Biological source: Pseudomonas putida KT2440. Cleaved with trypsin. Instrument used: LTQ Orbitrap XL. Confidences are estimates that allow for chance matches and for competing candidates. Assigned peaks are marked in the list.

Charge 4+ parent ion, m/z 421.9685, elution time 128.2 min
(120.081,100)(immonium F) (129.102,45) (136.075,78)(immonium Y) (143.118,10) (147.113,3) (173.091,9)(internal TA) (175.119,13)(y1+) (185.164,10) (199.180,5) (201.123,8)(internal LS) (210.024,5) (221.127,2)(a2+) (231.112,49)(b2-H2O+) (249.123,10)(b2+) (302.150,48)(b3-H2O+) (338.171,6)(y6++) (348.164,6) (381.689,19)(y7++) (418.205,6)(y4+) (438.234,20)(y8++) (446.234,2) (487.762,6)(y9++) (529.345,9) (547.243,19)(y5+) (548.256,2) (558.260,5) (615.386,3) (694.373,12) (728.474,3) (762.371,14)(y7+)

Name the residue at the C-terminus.
Arginine (R).

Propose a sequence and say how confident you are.
FTAEVYVLSKEEGGR (prob. 99%)

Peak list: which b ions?
b2.